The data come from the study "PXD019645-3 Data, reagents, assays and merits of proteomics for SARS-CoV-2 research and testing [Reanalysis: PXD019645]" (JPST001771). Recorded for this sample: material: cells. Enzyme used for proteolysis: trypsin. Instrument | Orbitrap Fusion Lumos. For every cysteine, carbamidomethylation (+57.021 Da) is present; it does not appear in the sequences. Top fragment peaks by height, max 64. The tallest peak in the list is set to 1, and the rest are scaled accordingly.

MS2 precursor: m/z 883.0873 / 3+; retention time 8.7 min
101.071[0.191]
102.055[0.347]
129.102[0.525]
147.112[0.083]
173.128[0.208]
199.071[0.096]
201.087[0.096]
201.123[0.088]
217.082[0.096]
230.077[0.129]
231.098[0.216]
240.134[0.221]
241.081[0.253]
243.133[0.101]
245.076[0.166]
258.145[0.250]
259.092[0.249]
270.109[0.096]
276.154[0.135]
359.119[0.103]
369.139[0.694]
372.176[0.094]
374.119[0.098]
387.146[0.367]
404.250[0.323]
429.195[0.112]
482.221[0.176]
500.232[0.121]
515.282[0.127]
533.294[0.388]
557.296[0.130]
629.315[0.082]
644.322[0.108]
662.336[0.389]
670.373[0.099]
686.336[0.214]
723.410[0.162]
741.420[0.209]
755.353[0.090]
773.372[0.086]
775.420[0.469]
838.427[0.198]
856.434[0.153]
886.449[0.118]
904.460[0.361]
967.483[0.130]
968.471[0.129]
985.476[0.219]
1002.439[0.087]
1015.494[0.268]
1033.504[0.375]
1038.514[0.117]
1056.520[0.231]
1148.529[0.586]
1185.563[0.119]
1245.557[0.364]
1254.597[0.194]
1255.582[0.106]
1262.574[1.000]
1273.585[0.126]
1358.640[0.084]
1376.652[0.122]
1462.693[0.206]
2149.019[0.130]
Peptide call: EEQLKIDEAESLNDEELEEKEK - 99%
Error: +0.2 ppm
Cleavages seen: 18 of 21
Measured neutral mass: 2646.240 Da
Fragment assignments: {"immonium Q": 101.07, "a1": 102.06, "y1-H2O": 129.10, "y1": 147.11, "internal SL-CO": 173.13, "internal ES-H2O": 199.07, "internal EA": 201.09, "internal SL": 201.12, "internal ES": 217.08, "internal ND": 230.08, "a2": 231.10, "b2-H2O": 241.08, "internal EL": 243.13, "internal DE": 245.08, "y2-H2O": 258.15, "b2": 259.09, "y2": 276.15, "internal NDE": 359.12, "b3-H2O": 369.14, "internal EEL": 372.18, "internal DEE": 374.12, "b3": 387.15, "y3": 404.25, "internal IDEA": 429.20, "b4-H2O": 482.22, "b4": 500.23, "y4-H2O": 515.28, "y4": 533.29, "y5-H2O": 644.32, "y5": 662.34, "b6-H2O": 723.41, "b6": 741.42, "y6": 775.42, "b7-H2O": 838.43, "b7": 856.43, "y7-H2O": 886.45, "y7": 904.46, "b8-H2O": 967.48, "b8": 985.48, "y8-H2O": 1015.49, "y8": 1033.50, "b9-H2O": 1038.51, "b9": 1056.52, "y9": 1148.53, "b10": 1185.56, "y10-NH3": 1245.56, "b11-H2O": 1254.60, "b11-NH3": 1255.58, "y10": 1262.57, "y11-NH3": 1358.64, "y12": 1462.69}